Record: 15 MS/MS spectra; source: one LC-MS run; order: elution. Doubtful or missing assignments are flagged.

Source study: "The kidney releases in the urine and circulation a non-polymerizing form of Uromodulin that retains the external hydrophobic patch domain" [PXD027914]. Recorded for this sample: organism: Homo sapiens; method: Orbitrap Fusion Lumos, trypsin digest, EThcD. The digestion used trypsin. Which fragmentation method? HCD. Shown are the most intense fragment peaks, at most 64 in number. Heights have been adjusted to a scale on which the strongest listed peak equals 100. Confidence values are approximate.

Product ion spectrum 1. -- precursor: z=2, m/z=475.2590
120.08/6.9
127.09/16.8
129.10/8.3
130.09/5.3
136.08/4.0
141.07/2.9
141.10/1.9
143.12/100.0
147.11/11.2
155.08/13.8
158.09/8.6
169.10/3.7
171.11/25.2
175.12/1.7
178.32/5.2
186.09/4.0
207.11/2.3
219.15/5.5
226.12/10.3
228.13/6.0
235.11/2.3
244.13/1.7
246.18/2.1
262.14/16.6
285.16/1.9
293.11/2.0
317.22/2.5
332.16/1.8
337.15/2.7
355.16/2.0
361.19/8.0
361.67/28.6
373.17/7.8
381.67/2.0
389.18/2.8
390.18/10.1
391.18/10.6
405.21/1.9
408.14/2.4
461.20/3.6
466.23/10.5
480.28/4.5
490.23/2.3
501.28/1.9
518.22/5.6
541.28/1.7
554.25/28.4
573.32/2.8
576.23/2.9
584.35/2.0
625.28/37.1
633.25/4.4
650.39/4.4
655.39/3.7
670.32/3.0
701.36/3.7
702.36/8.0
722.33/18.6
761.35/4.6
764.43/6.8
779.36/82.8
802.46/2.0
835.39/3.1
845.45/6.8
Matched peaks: y1 147.11; y2 246.18; y3 317.22; y4 480.28; y6 650.39; y7 764.43; b2 186.09; y1-H2O 129.10; y1-NH3 130.09; a2 158.09; immonium Y 136.08
Shortlist:
  NANGIYAVK, probability 90%
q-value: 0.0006

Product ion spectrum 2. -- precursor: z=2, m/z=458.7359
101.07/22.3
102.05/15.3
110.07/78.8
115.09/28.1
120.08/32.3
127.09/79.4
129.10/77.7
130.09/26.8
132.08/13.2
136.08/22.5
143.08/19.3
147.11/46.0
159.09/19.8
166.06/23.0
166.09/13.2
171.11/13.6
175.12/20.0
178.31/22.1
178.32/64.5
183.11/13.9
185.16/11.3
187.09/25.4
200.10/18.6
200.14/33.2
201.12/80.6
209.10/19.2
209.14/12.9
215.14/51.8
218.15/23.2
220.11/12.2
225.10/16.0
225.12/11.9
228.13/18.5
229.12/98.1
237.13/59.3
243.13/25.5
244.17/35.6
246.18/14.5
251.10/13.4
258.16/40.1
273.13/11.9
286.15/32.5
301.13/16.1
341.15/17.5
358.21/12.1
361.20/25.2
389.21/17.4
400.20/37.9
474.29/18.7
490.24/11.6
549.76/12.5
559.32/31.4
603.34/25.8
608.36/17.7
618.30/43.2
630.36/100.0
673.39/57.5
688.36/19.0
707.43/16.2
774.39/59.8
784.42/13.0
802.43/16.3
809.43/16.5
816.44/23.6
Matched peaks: y1 175.12; y2 361.20; y3 490.24; y4 618.30; y6 774.39; b2 143.08; b3 200.10; a2 115.09; immonium Q 101.07; immonium E 102.05; immonium W 159.09
Shortlist:
  AAGVQEWR, probability 90%
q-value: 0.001

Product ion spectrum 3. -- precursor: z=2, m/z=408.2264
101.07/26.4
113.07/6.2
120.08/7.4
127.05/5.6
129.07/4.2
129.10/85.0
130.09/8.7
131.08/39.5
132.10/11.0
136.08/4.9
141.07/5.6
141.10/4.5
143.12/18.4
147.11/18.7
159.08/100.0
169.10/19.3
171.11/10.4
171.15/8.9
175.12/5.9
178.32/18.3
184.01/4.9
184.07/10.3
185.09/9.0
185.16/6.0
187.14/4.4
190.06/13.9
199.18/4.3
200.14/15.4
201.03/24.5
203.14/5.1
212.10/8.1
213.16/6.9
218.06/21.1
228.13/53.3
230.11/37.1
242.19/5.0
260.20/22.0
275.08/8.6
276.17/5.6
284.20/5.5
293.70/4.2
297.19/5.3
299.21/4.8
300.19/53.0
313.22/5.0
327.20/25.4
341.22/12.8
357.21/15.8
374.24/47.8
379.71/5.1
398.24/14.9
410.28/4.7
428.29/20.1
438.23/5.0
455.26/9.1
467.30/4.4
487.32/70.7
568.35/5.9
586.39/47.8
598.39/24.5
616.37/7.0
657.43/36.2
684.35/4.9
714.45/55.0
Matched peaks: y1 132.10; y2 203.14; y3 300.19; y4 428.29; y6 598.39; y7++ 379.71; b2 218.06; b3 275.08; b7 684.35; y4-H2O 410.28; a2 190.06
Shortlist:
  GC[Carbamidomethyl]GIKPAL, probability 80%
  GC[Carbamidomethyl]GLKPAI, probability 10%
The sequence fits with Ile and with Leu.
Looks chimeric with: TGAVINIK, 2+, precursor 408.25. Ions: y1 147.11; b2 159.08; b3 230.11; y2 260.20; y3 374.24; y4 487.32; y5 586.39; y6 657.43; y7 714.45

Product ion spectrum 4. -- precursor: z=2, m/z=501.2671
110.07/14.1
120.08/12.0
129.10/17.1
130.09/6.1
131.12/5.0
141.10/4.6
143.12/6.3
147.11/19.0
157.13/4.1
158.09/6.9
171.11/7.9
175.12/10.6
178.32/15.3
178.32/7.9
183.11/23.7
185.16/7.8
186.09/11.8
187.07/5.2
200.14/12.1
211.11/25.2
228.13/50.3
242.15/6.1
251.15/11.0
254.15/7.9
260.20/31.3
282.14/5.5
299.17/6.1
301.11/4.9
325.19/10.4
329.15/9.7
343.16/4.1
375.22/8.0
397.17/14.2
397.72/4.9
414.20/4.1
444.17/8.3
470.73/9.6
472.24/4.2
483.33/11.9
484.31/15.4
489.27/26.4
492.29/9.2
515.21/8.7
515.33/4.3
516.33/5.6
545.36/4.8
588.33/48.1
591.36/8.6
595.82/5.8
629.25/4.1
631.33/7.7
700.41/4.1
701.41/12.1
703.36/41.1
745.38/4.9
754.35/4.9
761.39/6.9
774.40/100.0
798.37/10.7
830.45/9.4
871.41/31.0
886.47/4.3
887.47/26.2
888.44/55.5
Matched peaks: y1 147.11; y2 260.20; y3 375.22; y4 489.27; y5 588.33; y6 703.36; y7 774.40; y8 888.44; b2 228.13; b3 299.17; b4 414.20; y1-H2O 129.10; y1-NH3 130.09; y4-NH3 472.24; y8-NH3 871.41; b2-NH3 211.11; b3-NH3 282.14; b4-NH3 397.17; a2 200.14; int NA-CO 158.09; int NA 186.09; int AD 187.07; int NAD 301.11; int DVN 329.15; int NDL 343.16; int DVND 444.17
Shortlist:
  LNADVNDLK, probability 99%
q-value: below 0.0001

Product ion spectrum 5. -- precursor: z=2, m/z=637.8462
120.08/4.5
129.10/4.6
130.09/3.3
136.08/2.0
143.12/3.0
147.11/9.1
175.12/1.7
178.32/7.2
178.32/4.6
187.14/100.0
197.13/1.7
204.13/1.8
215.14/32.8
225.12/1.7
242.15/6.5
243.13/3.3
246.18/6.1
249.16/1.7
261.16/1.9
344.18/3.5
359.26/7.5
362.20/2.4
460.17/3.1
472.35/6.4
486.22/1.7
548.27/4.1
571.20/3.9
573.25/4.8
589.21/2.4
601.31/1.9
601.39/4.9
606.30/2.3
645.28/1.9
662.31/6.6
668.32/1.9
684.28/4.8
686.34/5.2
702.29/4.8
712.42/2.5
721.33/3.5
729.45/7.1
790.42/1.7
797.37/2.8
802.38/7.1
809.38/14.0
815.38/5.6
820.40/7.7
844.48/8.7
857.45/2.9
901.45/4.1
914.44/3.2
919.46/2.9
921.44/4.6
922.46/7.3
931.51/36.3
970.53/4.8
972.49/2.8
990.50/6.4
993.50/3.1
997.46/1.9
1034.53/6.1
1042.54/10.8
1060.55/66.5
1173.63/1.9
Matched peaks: y1 147.11; y2 246.18; y3 359.26; y4 472.35; y5 601.39; y6 729.45; y7 844.48; y8 931.51; y9 1060.55; y10 1173.63; b2 215.14; b3 344.18; y1-H2O 129.10; y1-NH3 130.09; y6-NH3 712.42; y9-H2O 1042.54; b2-H2O 197.13; a2 187.14; int LE-H2O 225.12; int LE 243.13; int ESDQ 460.17; int DQEL 486.22
Shortlist:
  TLESDQELLVK, probability 99%
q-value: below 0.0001

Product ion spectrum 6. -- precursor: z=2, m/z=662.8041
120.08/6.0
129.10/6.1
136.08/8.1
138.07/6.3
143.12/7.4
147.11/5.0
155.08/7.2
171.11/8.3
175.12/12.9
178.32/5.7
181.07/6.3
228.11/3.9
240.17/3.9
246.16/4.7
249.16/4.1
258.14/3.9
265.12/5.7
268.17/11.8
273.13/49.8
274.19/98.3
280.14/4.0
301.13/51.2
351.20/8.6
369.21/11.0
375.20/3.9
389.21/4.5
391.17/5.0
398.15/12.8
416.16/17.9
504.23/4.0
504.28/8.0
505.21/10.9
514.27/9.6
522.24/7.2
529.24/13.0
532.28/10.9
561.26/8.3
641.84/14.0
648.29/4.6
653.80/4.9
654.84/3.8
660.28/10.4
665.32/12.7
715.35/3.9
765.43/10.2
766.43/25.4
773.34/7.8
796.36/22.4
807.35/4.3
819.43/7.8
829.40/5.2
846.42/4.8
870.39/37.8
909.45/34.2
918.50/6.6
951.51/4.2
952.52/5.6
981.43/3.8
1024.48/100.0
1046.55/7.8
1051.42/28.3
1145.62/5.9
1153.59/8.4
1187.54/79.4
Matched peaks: y1 175.12; y2 274.19; y3 389.21; y5 665.32; y6 796.36; y7 909.45; y8 1024.48; y9 1187.54; b2 301.13; b3 416.16; b4 529.24; b5 660.28; b6 807.35; b8 1051.42; y5-NH3 648.29; y8-NH3++ 504.23; b3-H2O 398.15; a2 273.13; p-H2O++ 653.80; immonium F 120.08; immonium Y 136.08
Shortlist:
  HYDLMFEDVR, probability 99%
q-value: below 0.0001

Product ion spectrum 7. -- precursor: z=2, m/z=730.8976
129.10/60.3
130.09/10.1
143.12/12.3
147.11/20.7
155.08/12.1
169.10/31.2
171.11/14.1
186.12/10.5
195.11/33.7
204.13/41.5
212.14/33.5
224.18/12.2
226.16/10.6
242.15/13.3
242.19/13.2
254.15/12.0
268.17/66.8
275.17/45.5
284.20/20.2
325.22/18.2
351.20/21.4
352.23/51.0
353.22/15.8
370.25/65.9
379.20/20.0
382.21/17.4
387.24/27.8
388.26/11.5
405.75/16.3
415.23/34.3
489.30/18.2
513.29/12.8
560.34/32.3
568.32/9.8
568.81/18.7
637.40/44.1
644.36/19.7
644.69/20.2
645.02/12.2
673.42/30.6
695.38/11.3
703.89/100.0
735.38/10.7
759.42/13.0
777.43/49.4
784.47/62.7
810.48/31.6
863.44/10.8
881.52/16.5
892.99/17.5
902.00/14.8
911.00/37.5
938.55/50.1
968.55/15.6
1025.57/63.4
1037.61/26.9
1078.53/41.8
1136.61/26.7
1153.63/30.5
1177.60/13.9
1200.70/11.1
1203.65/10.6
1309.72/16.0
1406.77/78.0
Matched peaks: y6 735.38; y7 863.44; y9 1078.53; y10 1177.60; y12++ 695.38; b2 171.11; b3 284.20; a2 143.12
Shortlist:
  AVLVSQQFEGLNR, probability 90%
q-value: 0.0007

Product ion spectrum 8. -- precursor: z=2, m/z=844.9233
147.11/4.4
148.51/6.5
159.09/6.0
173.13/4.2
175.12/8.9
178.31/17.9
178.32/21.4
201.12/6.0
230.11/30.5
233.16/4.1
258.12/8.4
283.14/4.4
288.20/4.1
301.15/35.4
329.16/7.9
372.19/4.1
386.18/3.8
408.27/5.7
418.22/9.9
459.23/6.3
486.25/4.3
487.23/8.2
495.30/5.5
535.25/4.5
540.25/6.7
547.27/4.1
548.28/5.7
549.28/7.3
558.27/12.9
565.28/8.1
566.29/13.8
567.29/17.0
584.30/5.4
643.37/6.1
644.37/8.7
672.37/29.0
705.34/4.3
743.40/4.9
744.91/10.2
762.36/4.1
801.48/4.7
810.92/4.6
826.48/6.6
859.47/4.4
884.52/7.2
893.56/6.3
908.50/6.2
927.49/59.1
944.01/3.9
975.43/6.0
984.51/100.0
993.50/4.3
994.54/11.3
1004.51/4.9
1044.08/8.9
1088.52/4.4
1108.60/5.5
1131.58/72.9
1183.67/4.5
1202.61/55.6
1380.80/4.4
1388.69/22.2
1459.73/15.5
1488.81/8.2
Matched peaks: y1 175.12; y2 288.20; y6 672.37; y7 743.40; y9 927.49; y10 984.51; y11 1131.58; y11++ 566.29; y12 1202.61; y13 1388.69; y14 1459.73; b2 230.11; b3 301.15; b4 487.23; b5 558.27; b6 705.34; b7 762.36; b3-H2O 283.14; b5-H2O 540.25; a4 459.23; int AW 258.12; int AWA 329.16; int QAW 386.18; immonium W 159.09
Shortlist:
  TQAWAFGPSAPGTELR, probability 99%
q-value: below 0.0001

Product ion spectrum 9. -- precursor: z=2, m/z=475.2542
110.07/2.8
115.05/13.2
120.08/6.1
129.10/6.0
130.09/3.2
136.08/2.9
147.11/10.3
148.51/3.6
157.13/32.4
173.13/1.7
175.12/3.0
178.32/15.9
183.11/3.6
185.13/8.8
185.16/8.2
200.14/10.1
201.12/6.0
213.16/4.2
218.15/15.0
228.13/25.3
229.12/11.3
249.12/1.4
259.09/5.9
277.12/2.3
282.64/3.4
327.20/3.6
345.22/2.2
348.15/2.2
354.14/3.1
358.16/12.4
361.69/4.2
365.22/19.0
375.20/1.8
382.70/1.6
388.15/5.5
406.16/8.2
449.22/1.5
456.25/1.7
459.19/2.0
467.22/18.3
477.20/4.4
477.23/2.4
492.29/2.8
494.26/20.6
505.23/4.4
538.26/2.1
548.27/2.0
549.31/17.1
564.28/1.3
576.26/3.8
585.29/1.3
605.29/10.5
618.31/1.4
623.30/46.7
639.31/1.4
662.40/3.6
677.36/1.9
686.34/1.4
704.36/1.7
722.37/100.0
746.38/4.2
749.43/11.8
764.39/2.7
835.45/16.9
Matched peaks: y1 147.11; y3 365.22; y4 494.26; y6 722.37; y6++ 361.69; y7 835.45; b2 228.13; b4 456.25; b5 585.29; y1-H2O 129.10; y1-NH3 130.09; y4-NH3 477.23; y6-H2O 704.36; a2 200.14; int LD-CO 201.12; int LD 229.12; int EAF 348.15; int LDE 358.16; immonium F 120.08
Shortlist:
  NLLDEAFK, probability 80%
  NLLDEFAK, probability 15%
These differ by one swap of neighbours.
Looks chimeric with: HTDLPISIGFGIR, 3+, precursor 475.93. Ions: y1 175.12; y3 345.22; b3 354.14; b4 467.22; y4 492.29; y5 549.31; b5 564.28; y6 662.40; b6 677.36; y7 749.43; b7 764.39

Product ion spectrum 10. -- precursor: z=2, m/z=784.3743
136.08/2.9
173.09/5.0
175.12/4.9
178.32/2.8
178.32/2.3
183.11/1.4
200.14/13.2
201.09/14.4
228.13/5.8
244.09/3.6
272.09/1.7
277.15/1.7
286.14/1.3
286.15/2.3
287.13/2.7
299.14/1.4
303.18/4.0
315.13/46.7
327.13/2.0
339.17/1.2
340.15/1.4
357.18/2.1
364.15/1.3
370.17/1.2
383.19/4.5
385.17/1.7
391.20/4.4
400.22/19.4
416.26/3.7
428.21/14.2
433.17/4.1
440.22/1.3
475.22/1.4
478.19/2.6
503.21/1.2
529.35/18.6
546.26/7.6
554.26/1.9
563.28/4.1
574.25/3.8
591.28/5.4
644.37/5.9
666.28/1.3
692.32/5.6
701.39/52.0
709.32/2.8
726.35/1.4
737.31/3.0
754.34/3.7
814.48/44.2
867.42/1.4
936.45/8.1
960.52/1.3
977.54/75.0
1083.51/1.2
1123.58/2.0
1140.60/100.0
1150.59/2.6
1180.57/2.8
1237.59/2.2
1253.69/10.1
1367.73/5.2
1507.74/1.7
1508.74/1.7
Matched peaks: y6 692.32; y8 936.45; y9 1083.51; y10 1180.57; y11 1237.59; b5-H2O 370.17
Shortlist:
  AGTTGPFPFPFDEGK, probability 90%
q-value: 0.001
Looks chimeric with: AENIYYIGDLIQR, 2+, precursor 784.41. Ions: y1 175.12; b2 201.09; y2 303.18; b3 315.13; y3 416.26; b4 428.21; y4 529.35; b5 591.28; y5 644.37; y6 701.39; b6 754.34; y7 814.48; b7 867.42; y8 977.54; y9 1140.60; y10 1253.69; y11 1367.73

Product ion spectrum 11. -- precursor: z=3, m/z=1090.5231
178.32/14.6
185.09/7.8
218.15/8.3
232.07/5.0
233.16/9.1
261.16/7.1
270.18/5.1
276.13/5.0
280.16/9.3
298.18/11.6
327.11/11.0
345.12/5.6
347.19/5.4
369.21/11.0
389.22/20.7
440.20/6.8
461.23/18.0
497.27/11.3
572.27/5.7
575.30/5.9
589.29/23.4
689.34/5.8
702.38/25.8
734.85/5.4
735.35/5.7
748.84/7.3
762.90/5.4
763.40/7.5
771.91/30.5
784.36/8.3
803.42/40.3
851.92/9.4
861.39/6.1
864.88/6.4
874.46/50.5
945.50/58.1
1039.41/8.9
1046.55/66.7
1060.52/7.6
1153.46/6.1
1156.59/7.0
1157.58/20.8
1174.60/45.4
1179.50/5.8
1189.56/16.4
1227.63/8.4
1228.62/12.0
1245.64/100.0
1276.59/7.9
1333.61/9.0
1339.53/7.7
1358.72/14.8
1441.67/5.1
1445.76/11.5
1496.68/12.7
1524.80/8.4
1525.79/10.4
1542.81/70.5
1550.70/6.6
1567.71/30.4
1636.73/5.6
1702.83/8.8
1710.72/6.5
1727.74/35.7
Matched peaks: y2 218.15; y3 347.19; y4 461.23; y5 589.29; y6 702.38; y7 803.42; y8 874.46; y9 945.50; y10 1046.55; y11 1174.60; y12 1245.64; y13 1358.72; y14 1445.76; y15 1542.81; y15++ 771.91; y16 1702.83; y16++ 851.92; b2 261.16; b3 389.22; b4 575.30; b5 689.34; b7 861.39; b9 1060.52; b10 1189.56; b11 1276.59; b12 1333.61; b13 1496.68; b13++ 748.84; b14 1567.71; b14++ 784.36; b15 1727.74; y5-NH3 572.27; y11-H2O 1156.59; y11-NH3 1157.58; y12-H2O 1227.63; y12-NH3 1228.62; y15-H2O 1524.80; y15-NH3 1525.79; y15-H2O++ 762.90; y15-NH3++ 763.40; b14-NH3 1550.70; b15-NH3 1710.72; a2 233.16; int PS 185.09; int AC[Carbamidomethyl] 232.07; int FQ 276.13; int PSI-H2O 280.16; int PSI 298.18; int C[Carbamidomethyl]PS-H2O 327.11; int C[Carbamidomethyl]PS 345.12; int PSIA 369.21; int PSIAQ 497.27
Shortlist:
  LFQWNGDKAESGYAC[Carbamidomethyl]PSIAQTAATLQNEAK, probability 99%
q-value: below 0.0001

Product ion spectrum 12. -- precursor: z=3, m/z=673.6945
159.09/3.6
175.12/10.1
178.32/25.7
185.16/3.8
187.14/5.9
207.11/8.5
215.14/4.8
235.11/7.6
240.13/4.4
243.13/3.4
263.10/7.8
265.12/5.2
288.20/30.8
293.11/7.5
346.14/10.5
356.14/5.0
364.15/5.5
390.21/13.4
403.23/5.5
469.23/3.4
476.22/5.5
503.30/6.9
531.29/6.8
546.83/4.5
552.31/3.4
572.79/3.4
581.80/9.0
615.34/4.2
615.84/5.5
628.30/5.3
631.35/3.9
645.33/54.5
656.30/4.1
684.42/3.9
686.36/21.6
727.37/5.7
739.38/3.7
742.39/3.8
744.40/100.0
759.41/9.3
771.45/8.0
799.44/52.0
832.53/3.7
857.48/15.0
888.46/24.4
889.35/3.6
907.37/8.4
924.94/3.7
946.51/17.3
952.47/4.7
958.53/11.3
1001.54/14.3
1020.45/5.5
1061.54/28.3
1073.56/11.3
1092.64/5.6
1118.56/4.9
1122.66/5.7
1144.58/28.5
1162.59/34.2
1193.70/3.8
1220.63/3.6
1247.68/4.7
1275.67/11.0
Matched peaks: y1 175.12; y2 288.20; y3 403.23; y4 531.29; y5 645.33; y6 744.40; y7 857.48; y8 958.53; y9 1073.56; y10 1220.63; b4 476.22; b6 686.36; b7 799.44; b8 946.51; b9 1061.54; b10 1162.59; b10++ 581.80; b11 1275.67; y5-NH3 628.30; y6-NH3 727.37; b10-H2O 1144.58; b10-H2O++ 572.79; a7 771.45; a11 1247.68; int TI-CO 187.14; int TI 215.14; int FD-CO 235.11; int FD 263.10
Shortlist:
  DGFRPIIFDTIVNQDIR, probability 99%
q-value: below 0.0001
Looks chimeric with: YEATSPEELLEQQIGWK, 3+, precursor 674.33. Ions: b2 293.11; b3 364.15; y3 390.21; y4 503.30; y5 631.35; y6 759.41; y7 888.46; b8 907.37; y8 1001.54; b9 1020.45

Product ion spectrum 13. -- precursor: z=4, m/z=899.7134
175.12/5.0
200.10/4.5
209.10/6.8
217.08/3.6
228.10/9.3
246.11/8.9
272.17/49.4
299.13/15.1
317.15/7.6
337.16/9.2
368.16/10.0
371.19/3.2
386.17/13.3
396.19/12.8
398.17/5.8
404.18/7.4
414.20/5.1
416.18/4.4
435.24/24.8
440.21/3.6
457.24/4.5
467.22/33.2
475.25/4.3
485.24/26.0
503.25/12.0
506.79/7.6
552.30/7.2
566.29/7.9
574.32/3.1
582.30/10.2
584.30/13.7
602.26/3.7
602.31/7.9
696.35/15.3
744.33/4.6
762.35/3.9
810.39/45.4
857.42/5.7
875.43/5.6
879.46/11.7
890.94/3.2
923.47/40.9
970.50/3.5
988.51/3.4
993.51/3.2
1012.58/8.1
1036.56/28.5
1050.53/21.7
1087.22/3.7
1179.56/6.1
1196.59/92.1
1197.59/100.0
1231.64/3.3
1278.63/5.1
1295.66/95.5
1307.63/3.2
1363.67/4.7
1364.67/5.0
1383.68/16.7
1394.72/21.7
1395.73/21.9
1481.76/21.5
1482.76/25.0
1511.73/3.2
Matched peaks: y9 1012.58; y9++ 506.79; y22++ 1231.64; y30+++ 1087.22; b2 209.10; b3 337.16
Shortlist:
  AHQPINTDGSINLEAWLDHAVSVDPALDREALK, probability 60%
Looks chimeric with: SEAGAWFGNPMVYLEK, 2+, precursor 899.93. Ions: b2 217.08; b5 416.18; y4 552.30; b6 602.26; y7 879.46; y8 993.51; y9 1050.53; y10 1197.59; y11 1383.68; y13 1511.73

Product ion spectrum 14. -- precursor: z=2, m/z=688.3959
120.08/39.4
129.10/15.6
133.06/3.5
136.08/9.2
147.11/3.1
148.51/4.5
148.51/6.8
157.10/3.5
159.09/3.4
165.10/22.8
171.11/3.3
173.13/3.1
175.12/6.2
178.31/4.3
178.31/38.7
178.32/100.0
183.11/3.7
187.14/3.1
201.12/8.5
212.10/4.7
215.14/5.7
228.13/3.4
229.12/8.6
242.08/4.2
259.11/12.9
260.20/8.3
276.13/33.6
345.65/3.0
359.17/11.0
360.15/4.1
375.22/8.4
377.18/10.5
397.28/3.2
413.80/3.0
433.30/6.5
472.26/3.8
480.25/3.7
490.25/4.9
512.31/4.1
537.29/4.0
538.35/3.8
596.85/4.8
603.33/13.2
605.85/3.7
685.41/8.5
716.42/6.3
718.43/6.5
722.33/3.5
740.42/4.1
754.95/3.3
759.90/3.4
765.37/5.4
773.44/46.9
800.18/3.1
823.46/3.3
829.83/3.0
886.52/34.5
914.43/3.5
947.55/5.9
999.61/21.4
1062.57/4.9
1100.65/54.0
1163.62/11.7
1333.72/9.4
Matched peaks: y1 147.11; y2 260.20; y3 375.22; y4 490.25; y5 603.33; y6 716.42; y7 773.44; y9 999.61; y10 1100.65; b2 276.13; b3 377.18; y1-H2O 129.10; y11-H2O++ 605.85; b2-NH3 259.11; b3-H2O 359.17; b3-NH3 360.15; b4-H2O 472.26; int LG 171.11; int TL-CO 187.14; int LD-CO 201.12; int TL 215.14; int LD 229.12; int LLGL 397.28; immonium F 120.08
Shortlist:
  FQTLLGLLDDLK, probability 99%
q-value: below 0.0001

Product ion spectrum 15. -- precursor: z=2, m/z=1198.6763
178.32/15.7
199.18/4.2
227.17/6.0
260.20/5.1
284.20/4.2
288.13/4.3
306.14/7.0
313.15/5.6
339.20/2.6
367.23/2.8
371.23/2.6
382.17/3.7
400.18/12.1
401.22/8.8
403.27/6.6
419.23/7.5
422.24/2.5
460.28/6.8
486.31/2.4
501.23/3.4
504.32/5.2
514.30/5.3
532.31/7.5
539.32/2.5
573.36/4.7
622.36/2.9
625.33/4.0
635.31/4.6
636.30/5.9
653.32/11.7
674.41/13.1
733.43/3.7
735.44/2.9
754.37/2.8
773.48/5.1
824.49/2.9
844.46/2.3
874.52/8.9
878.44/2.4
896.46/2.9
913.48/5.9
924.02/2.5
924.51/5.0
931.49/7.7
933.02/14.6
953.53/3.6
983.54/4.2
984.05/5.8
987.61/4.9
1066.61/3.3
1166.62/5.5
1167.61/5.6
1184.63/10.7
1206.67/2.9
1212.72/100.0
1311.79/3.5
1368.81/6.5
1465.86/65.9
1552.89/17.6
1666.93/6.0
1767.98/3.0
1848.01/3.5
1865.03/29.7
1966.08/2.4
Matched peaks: y2 260.20; y4 460.28; y5 573.36; y6 674.41; y7 773.48; y8 874.52; y9 987.61; y11 1212.72; y12 1311.79; y13 1368.81; y14 1465.86; y14++ 733.43; y15 1552.89; y16 1666.93; y17 1767.98; y18 1865.03; y18++ 933.02; y19 1966.08; y19++ 983.54; b2 227.17; b3 284.20; b5 532.31; b8 844.46; b9 931.49; b12 1184.63; y3-H2O 371.23; y18-NH3 1848.01; y18-H2O++ 924.02; y18-NH3++ 924.51; b5-H2O 514.30; b9-H2O 913.48; b12-H2O 1166.62; b12-NH3 1167.61; a2 199.18; a5 504.32; int GFT-H2O 288.13; int GFT 306.14; int PTN 313.15; int PQL 339.20; int PTNS 400.18; int LGFT 419.23; int PQLTV 539.32; y19++ isotope 984.05
Shortlist:
  LLGFTPTNSPGVPQLTVTLAELK, probability 99%
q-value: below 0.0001